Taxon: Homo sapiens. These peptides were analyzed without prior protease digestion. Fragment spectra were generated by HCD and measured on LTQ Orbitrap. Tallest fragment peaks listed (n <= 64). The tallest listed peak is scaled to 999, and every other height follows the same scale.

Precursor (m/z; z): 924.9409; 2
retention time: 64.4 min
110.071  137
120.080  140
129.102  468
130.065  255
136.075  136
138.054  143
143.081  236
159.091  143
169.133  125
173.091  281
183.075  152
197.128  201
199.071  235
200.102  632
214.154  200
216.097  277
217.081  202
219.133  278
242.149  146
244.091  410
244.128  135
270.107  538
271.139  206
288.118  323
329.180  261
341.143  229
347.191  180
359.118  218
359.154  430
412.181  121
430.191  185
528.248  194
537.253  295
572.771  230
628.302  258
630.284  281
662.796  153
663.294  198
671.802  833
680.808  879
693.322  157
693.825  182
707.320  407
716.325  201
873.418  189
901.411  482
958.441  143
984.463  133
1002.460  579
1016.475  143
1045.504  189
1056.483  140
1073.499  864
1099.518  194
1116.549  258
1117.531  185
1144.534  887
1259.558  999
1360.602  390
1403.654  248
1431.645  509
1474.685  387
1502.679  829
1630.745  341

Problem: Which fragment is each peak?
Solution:
y(2): 219.133
y(3): 347.191
b(2): 244.091
b(3): 359.118
b(5): 628.302
b(7): 901.411
b(8): 1002.460
b(9): 1073.499
b(9)++: 537.253
b(10): 1144.534
b(10)++: 572.771
b(11): 1259.558
b(11)++: 630.284
b(12): 1360.602
b(12)++: 680.808
b(13): 1431.645
b(13)++: 716.325
b(14): 1502.679
b(15): 1630.745
y(3)-H2O: 329.180
b(9)-H2O++: 528.248
b(12)-H2O++: 671.802
b(13)-H2O++: 707.320
a(2): 216.097
a(7): 873.418
a(9): 1045.504
a(13): 1403.654
a(14): 1474.685
int AA: 143.081
int TA: 173.091
int DT-H2O: 199.071
int AQ: 200.102
int QI-CO: 214.154
int DT: 217.081
int QI: 242.149
int TAA: 244.128
int ADT-H2O: 270.107
int AAQ: 271.139
int ADT: 288.118
int TAAD: 359.154
immonium W: 159.091

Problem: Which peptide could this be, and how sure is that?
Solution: NEDLRSWTAADTAAQIS, probability 99%

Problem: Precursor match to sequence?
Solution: theoretical_mz=924.9398; error=+1.2 ppm.

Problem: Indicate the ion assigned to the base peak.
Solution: The identity of the m/z 1259.558 peak is b(11): the first 11 residues (NEDLRSWTAAD), charge 1+.